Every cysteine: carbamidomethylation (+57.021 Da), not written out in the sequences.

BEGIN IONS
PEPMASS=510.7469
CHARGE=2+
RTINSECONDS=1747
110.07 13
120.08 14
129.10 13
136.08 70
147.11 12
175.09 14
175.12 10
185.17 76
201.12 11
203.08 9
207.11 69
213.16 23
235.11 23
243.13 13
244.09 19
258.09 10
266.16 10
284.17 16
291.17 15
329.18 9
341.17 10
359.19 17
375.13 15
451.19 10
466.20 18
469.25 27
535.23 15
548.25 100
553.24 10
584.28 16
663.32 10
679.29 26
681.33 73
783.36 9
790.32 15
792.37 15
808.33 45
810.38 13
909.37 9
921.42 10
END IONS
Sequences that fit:
- VIEMPCSGK | 99%
Modified residues: only the fixed ones
Formula: C42H73N11O14S2
Monoisotopic mass: 1019.4780 Da
Error: +1.2 ppm
Matched intensity: 37%
Bonds covered: 6 of 8
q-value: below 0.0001
Residues whose order the peaks leave open: P5-C6, S7-G8
What each peak is: 147.11 is y1, 291.17 is y3, 548.25 is y5, 679.29 is y6, 808.33 is y7, 921.42 is y8, 213.16 is b2, 129.10 is y1-18, 790.32 is y7-18, 185.17 is a2

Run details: Sample origin: Moorella thermoacetica ATCC 39073. Proteomics of the Moorella thermoacetica-CdS photosynthetic biohybrid system, aiming to clarify electron transport, CO2 fixation and energy production. Recorded for this sample: strain: ATCC 39073. Digestion protease: trypsin. Instrument used: Orbitrap Fusion Lumos. Fragmentation used: HCD.